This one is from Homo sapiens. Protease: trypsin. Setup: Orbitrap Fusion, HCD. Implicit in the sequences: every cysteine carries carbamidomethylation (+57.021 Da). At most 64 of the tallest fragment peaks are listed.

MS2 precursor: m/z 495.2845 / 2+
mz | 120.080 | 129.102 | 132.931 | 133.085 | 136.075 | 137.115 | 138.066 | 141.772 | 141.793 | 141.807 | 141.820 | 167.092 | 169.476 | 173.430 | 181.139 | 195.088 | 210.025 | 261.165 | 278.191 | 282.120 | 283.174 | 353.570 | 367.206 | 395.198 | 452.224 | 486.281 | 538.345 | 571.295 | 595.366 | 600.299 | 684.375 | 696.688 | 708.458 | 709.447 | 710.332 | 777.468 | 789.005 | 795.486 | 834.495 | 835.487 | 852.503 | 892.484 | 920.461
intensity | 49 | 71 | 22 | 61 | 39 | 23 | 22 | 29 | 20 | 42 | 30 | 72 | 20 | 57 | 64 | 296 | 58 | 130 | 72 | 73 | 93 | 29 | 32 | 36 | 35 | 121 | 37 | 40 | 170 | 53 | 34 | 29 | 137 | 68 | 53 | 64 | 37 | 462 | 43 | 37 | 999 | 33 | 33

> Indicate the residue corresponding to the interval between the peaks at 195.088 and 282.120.
For a gap of 87.032, the match is serine (S), with residue mass 87.032.

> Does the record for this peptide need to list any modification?
Yes, it is modified: a heavy SILAC label on R9.

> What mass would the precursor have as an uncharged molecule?
The expression (m/z − 1.00728) × 2 evaluates to 988.554 Da.

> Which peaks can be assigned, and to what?
m/z 181.139: y1
m/z 278.191: y2
m/z 538.345: y4
m/z 595.366: y5
m/z 708.458: y6
m/z 795.486: y7
m/z 852.503: y8
m/z 195.088: b2
m/z 282.120: b3
m/z 452.224: b5
m/z 261.165: y2-NH3
m/z 777.468: y7-H2O
m/z 834.495: y8-H2O
m/z 835.487: y8-NH3
m/z 167.092: a2
m/z 486.281: prec-H2O^2
m/z 120.080: immonium F

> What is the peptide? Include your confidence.
HGSLGFLPR(+6), 99%

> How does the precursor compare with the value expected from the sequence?
By calculation the m/z is 495.2848, which means an error of -0.5 ppm.

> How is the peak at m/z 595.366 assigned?
The peak at m/z 595.366 is assigned to y5, which represents the last 5 residues (GFLPR), charge 1+.

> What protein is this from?
Large ribosomal subunit protein uL3 (RPL3, P39023), residues 11 to 19.

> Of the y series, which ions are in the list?
y1, y2, y4, y5, y6, y7 and y8.